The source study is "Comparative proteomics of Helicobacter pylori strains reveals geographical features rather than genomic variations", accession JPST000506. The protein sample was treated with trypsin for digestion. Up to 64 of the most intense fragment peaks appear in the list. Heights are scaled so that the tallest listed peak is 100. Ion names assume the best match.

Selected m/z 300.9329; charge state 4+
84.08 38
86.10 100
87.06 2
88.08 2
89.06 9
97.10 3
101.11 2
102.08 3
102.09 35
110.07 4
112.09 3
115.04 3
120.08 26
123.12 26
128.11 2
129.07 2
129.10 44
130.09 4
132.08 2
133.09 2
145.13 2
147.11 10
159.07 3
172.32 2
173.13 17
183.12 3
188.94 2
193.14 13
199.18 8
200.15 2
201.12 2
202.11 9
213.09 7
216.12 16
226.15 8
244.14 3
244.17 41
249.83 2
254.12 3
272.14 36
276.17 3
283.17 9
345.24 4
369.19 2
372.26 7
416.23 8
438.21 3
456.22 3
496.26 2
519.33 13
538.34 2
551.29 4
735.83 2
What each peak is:
86.10 → immonium L/I
129.10 → y(1)-H2O
244.17 → y(2)
84.08 → immonium K-NH3
272.14 → b(2)
120.08 → immonium F
173.13 → internal SI-CO
519.33 → y(4)
147.11 → y(1)
226.15 → y(2)-H2O
372.26 → y(3)
213.09 → internal DP
551.29 → b(5)-H2O
130.09 → y(1)-NH3
254.12 → b(2)-H2O
456.22 → b(4)
112.09 → immonium R-NH3
244.14 → a(2)
438.21 → b(4)-H2O
276.17 → internal FK
101.11 → immonium K
369.19 → b(3)
201.12 → internal SI
Top hit: RDPSIIFKPK
P(correct): 0.99
Mods: none; Formula: C56H93N15O14; Residues whose order the peaks leave open: R1-D2